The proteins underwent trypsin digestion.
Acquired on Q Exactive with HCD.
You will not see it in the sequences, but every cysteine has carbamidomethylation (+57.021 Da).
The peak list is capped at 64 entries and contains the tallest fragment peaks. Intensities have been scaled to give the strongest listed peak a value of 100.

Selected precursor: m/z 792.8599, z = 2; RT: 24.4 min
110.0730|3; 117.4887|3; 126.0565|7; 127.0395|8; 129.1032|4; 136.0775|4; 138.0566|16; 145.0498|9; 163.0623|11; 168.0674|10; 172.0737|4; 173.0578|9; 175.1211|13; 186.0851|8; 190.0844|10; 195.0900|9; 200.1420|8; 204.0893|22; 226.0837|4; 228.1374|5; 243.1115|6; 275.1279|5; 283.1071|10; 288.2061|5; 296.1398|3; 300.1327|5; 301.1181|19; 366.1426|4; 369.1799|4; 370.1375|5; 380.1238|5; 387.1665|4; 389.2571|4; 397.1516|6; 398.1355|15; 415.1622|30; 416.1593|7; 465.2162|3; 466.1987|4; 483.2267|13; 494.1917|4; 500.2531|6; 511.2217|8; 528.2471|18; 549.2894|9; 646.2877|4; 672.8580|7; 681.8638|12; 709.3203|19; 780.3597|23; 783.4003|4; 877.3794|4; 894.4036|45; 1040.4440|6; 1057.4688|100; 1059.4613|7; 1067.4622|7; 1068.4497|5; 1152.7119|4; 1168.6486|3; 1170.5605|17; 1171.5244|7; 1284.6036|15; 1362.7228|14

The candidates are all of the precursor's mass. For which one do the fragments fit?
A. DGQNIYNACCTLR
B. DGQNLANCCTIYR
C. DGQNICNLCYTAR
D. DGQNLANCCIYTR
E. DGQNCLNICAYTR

DGQNIYNACCTLR (A).

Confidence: 99%
Assignments: 136.08 immonium Y; 173.06 b2+; 175.12 y1+; 200.14 internal-NI-CO; 228.14 internal-NI; 243.11 internal-QN; 283.11 b3-H2O+; 288.21 y2+; 300.13 internal-GQN; 301.12 b3+; 387.17 a4+; 389.26 y3+; 397.15 b4-H2O+; 398.14 b4-NH3+; 415.16 b4+; 500.25 a5+; 511.22 b5-NH3+; 528.25 b5+; 549.29 y4+; 709.32 y5+; 780.36 y6+; 877.38 y7-NH3+; 894.40 y7+; 1040.44 y8-NH3+; 1057.47 y8+; 1170.56 y9+; 1284.60 y10+